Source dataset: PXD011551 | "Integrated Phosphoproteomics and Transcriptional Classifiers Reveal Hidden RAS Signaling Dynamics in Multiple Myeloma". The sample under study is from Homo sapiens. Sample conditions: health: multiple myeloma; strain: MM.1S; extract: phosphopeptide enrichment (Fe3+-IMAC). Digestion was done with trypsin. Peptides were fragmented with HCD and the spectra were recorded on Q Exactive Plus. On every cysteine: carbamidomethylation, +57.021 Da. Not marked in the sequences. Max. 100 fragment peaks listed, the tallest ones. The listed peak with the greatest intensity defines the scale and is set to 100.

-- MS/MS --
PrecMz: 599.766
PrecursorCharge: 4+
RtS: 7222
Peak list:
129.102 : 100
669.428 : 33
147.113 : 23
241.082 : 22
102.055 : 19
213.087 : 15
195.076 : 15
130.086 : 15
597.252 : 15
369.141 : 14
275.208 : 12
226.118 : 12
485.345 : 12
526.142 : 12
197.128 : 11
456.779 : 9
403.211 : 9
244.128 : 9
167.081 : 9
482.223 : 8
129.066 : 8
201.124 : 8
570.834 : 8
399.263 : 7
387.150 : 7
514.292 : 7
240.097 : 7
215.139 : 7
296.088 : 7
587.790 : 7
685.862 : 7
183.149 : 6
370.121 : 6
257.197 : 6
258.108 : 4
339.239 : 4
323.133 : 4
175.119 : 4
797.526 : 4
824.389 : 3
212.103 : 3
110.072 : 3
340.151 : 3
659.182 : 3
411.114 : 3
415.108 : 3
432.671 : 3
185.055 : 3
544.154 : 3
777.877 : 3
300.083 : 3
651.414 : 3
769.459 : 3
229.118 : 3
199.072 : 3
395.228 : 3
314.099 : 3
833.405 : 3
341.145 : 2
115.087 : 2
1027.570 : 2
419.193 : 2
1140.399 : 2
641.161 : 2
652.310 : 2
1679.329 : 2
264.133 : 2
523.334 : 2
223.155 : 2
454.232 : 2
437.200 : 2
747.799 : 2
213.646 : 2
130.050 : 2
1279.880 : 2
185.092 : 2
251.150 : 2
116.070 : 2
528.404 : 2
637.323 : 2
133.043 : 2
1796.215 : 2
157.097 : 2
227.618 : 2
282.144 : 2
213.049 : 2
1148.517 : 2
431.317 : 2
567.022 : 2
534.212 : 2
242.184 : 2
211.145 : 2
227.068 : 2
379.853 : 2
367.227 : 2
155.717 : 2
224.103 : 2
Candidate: QEEIDES[+79.9663]DDDLDDKPSPIKK
ID confidence: 99%
PTMs: phosphorylation on S7; Monoisotopic mass: 2395.0316 Da; Explained intensity: 58%; Bond coverage: 11 of 19; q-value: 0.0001; Protein match: Arf-GAP with SH3 domain, ANK repeat and PH domain-containing protein 1 (ASAP1, Q9ULH1)
Interpreted peaks: 129.102 y1-H2O, 669.428 y6, 147.113 y1, 241.082 b2-NH3, 102.055 immonium E, 130.086 y1-NH3, 597.252 b5-H2O, 369.141 b3-H2O, 275.208 y2, 485.345 y4, 456.779 y8^2, 482.223 b4-H2O, 570.834 y10^2, 399.263 y7^2, 387.150 b3, 514.292 y9^2, 240.097 b2-H2O, 685.862 y12^2, 370.121 b3-NH3, 257.197 y2-H2O, 258.108 b2, 339.239 PIK internal, 797.526 y7, 651.414 y6-H2O, 395.228 PSPI internal, 1027.570 y9, 264.133 PSP-H2O internal, 282.144 PSP internal